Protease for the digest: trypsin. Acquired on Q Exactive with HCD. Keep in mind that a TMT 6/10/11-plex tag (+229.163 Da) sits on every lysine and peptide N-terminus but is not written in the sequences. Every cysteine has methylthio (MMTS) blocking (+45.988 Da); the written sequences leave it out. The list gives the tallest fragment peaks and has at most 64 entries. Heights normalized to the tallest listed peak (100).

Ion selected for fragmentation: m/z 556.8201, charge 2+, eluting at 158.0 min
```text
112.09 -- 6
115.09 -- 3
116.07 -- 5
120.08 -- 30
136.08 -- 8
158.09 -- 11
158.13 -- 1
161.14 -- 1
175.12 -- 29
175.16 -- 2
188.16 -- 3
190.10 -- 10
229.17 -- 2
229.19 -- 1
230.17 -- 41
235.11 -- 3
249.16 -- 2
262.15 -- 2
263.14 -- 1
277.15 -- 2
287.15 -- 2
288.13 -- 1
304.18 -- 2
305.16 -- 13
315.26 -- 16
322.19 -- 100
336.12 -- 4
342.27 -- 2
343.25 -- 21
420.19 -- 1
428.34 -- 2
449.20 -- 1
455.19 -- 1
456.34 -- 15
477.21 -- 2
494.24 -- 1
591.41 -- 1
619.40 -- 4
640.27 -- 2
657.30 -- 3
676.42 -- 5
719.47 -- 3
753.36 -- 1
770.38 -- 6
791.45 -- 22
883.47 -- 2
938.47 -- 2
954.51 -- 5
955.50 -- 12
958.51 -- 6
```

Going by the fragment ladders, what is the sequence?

Precursor m/z 556.8201, charge 2+, neutral mass 1111.626 Da.

y series, C-terminal residue first, counted from water plus a proton (19.018):
y1 175.12: +156.10 = R
y2 322.19: +147.07 = F
y4 494.24: +172.05 = a mass that would fit D + G
y5 657.30: +163.06 = Y
y6 770.38: +113.08 = L/I
Remainder from the last y ion to MH+: 342.25 = L/I with the terminal +229.16

Starting from a proton (1.007), the b series reads from the N-terminus:
b1 343.25: +342.24 = L/I with the terminal +229.16
b2 456.34: +113.09 = L/I
b3 619.40: +163.06 = Y
b4 676.42: +57.02 = G
b5 791.45: +115.03 = D
The gap from the last b ion to the whole peptide (MH+, less water) is 303.17, which corresponds to a mass that would fit F + R

The matching sequence is ILYGDFR, which has a calculated mass of 1111.623 Da. The masses do not tell L from I, so that choice is not read from the ladders.

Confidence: 0.99
Explained peaks: 175.12 is y1 +R; 322.19 is y2 +F; 494.24 is y4 +GD; 657.30 is y5 +Y; 770.38 is y6 +L; 343.25 is b1 +I; 456.34 is b2 +L; 619.40 is b3 +Y; 676.42 is b4 +G; 791.45 is b5 +D; 158.09 is y1-NH3; 304.18 is y2-H2O; 305.16 is y2-NH3; 420.19 is y3-NH3; 477.21 is y4-NH3; 640.27 is y5-NH3; 753.36 is y6-NH3; 315.26 is a1; 428.34 is a2; 591.41 is a3; 249.16 is internal-LY-CO; 277.15 is internal-LY; 336.12 is internal-YGD; 449.20 is internal-LYGD; 112.09 is imm(R-NH3); 120.08 is imm(F); 136.08 is imm(Y); 230.17 is tag ion